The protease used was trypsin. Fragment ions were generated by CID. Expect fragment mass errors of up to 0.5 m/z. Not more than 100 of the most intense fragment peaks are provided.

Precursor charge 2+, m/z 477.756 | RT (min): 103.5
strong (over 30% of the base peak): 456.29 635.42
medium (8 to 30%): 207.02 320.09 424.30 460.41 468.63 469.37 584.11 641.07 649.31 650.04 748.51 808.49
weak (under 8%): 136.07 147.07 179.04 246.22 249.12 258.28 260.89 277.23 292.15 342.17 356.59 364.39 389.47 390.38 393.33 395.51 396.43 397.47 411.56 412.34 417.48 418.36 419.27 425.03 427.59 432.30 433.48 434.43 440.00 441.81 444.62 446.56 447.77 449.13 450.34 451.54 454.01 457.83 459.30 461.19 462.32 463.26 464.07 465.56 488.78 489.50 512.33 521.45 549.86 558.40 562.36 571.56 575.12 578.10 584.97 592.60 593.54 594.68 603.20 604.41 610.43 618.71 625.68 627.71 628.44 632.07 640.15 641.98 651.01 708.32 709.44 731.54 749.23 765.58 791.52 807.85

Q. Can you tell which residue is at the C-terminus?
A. Lysine (K).

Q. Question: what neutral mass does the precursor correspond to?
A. Multiplying (m/z − 1.00728) by 2 gives a neutral mass of 953.497 Da.

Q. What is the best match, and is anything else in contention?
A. (carb)-YLNQFVK [highly likely]

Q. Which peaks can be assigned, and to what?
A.
y1 147.07
y3 393.33
y4 521.45
y5 635.42
y6 748.51
b1 207.02
b2 320.09
b3 434.43
b5 709.44
b6 808.49
y6-NH3 731.54
b6-NH3 791.52
a1 179.04
prec-H2O^2 468.63

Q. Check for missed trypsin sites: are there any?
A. Zero.

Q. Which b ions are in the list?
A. b1, b2, b3, b5 and b6.